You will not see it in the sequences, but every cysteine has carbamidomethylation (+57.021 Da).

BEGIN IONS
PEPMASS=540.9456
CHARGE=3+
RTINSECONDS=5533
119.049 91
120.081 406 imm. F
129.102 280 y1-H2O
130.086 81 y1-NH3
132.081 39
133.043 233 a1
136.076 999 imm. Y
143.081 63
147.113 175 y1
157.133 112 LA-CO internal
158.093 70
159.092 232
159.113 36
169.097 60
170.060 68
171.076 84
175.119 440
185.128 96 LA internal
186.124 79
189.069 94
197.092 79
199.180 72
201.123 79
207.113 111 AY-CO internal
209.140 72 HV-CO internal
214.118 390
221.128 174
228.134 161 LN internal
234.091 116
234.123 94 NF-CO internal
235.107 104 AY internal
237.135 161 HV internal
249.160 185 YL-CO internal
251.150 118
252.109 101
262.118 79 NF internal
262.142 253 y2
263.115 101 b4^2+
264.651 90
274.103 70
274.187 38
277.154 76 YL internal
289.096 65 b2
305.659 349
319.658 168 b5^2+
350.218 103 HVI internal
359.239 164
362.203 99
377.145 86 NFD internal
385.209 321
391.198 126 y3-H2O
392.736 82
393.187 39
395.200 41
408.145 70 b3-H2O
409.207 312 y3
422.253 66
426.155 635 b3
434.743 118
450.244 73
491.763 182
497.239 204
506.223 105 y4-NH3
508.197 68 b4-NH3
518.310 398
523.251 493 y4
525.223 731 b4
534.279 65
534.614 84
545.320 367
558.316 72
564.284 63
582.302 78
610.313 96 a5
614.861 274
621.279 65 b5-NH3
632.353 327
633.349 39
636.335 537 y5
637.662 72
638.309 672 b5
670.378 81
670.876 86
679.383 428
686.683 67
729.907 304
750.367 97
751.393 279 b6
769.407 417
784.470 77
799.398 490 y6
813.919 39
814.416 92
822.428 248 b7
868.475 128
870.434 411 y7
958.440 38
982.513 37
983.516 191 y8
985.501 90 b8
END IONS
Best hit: CQHVILAYLNFDK (high)
Formula: C74H113N19O20S | Calculated monoisotopic mass: 1619.8130 Da | Intensity explained: 55% | Protein match: Vitellogenin (NEMVEDRAFT_v1g205229, A7S177) | Position in protein: 578-590 | Organism: Nematostella vectensis | Observed mass: 1619.815 Da | Peptide ends: one end was not made by the enzyme | Order taken from the database: C1-Q2

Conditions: The origin of the sample is Nematostella vectensis. Protein cleavage by trypsin. Acquired on Q Exactive with HCD.